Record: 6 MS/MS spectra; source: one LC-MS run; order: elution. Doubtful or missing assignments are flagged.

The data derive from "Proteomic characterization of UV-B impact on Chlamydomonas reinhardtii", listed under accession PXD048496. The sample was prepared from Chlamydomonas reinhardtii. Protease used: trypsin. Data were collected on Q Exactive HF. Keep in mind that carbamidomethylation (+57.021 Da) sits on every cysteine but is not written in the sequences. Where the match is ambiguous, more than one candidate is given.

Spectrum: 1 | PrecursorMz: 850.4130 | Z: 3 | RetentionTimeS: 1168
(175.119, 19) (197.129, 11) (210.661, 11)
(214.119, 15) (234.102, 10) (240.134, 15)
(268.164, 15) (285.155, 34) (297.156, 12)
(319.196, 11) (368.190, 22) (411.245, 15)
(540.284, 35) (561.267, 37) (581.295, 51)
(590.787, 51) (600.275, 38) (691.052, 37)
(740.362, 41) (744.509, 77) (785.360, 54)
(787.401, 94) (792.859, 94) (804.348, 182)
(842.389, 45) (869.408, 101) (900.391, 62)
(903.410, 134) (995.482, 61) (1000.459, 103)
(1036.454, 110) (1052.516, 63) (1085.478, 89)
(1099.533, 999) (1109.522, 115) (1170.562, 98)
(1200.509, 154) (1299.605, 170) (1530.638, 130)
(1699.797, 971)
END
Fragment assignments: 175.12 -> y1; 561.27 -> y5; 804.35 -> y8; 903.41 -> y9; 1099.53 -> y11; 1170.56 -> y12; 214.12 -> b3; 368.19 -> b5; 581.30 -> b8; 995.48 -> b14; 1052.52 -> b15; 1109.52 -> b16; 740.36 -> y17-H2O^2; 197.13 -> internal PV; 240.13 -> internal PAA; 268.16 -> internal APV; 285.16 -> internal AAAA; 297.16 -> internal GPAA
Top candidate: VGGGPAAAAGGSAAGGAAGAAPVVGADEGAER (very likely)
Chemical formula: C104H169N35O40
Share of listed intensity explained: 44%
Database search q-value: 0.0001
Measured neutral mass: 2548.217 Da

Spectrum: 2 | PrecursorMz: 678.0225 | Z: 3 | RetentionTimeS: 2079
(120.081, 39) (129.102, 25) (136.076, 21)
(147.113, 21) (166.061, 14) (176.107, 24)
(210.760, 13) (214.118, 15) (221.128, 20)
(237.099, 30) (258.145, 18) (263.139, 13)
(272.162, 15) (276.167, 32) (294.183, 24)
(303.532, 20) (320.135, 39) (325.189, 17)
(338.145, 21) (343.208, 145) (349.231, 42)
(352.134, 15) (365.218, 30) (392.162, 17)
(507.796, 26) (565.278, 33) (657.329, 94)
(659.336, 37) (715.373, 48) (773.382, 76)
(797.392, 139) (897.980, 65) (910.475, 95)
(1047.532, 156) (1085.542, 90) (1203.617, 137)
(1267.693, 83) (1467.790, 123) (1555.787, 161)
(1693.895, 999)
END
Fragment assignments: 343.21 -> y3; 797.39 -> y8; 910.48 -> y9; 1047.53 -> y10; 1203.62 -> y12; 272.16 -> b3; 657.33 -> y13-H2O^2; 1555.79 -> y15-NH3
Top candidate: TGITSQLQGVHLNGPADPAR (very likely)
Chemical formula: C86H142N28O29
Share of listed intensity explained: 31%
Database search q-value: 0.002
Measured neutral mass: 2031.046 Da

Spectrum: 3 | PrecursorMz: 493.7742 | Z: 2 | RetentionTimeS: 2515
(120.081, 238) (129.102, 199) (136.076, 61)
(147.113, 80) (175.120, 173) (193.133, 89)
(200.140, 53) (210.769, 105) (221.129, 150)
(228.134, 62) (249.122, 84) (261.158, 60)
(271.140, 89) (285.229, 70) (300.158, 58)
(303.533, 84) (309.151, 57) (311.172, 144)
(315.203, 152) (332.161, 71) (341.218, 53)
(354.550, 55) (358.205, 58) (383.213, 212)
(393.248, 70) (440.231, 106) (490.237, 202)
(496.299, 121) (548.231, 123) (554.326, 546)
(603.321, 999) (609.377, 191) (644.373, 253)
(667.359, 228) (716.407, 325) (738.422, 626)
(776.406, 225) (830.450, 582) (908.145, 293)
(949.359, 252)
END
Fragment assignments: 175.12 -> y1; 490.24 -> y3; 603.32 -> y4; 716.41 -> y5; 830.45 -> y6; 271.14 -> b3; 129.10 -> a2; 341.22 -> internal NIL
Top candidate: GVNILWER (near certain)
Chemical formula: C45H71N13O12
Share of listed intensity explained: 35%
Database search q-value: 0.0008
Measured neutral mass: 985.534 Da

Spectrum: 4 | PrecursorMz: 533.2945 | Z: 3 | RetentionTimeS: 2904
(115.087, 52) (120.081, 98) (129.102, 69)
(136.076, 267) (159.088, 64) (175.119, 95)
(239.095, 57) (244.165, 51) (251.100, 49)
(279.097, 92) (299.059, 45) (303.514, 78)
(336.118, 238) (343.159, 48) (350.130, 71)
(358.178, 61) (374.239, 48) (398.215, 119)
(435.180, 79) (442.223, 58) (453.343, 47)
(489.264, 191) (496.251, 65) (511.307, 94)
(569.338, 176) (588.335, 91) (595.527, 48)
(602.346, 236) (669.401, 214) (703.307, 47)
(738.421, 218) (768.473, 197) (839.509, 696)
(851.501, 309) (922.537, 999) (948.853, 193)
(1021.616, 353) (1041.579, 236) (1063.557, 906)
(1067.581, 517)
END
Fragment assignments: 398.22 -> y3; 511.31 -> y4; 738.42 -> y6; 851.50 -> y7; 922.54 -> y8; 1021.62 -> y9; 129.10 -> y1-H2O; 115.09 -> a2; 336.12 -> internal YGD; 136.08 -> imm Y
Top candidate: AAYGDVVAINLINHK (very likely)
Chemical formula: C72H116N20O21
Share of listed intensity explained: 36%
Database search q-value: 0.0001
Measured neutral mass: 1596.862 Da

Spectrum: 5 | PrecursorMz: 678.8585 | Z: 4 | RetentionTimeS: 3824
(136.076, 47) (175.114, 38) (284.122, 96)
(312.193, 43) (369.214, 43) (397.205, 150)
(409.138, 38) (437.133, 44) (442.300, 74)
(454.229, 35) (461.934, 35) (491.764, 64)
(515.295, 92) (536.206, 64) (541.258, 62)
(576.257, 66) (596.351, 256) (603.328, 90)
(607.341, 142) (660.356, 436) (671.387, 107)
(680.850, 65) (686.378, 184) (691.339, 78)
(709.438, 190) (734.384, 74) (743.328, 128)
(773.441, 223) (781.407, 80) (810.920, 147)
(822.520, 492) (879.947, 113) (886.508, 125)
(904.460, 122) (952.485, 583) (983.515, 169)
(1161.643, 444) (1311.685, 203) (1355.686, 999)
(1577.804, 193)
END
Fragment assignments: 660.36 -> y6; 773.44 -> y7; 1161.64 -> y10; 810.92 -> y14^2; 952.49 -> y16^2; 284.12 -> internal PGE; 397.21 -> internal PGEL; 607.34 -> internal PGELPL; 686.38 -> internal PYKLPS; 743.33 -> internal PWSEKD; 136.08 -> imm Y
Top candidate: TTPGELPLPWSEKDPYKLPSSIEK (toss-up)
Measured neutral mass: 2711.405 Da

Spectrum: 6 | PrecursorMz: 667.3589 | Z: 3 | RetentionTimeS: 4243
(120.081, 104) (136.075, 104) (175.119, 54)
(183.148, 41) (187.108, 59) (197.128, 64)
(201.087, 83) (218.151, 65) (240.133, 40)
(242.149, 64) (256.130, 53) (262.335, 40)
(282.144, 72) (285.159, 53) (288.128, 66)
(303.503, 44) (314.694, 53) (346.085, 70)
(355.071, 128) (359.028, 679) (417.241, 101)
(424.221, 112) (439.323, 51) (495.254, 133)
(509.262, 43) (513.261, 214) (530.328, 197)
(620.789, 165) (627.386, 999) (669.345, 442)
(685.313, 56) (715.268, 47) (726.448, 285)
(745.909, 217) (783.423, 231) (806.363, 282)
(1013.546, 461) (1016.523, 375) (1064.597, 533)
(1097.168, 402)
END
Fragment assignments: 218.15 -> y2; 417.24 -> y4; 530.33 -> y5; 627.39 -> y6; 726.45 -> y7; 1013.55 -> y10; 201.09 -> b2; 513.26 -> b6; 282.14 -> b3-H2O; 424.22 -> b5-H2O; 495.25 -> b6-H2O; 242.15 -> internal AVA; 120.08 -> imm F
Top candidate: EAVAAAMPVFGTEVPLAQAK (very likely)
Chemical formula: C90H146N22O27S
Share of listed intensity explained: 40%
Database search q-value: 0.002
Measured neutral mass: 1999.055 Da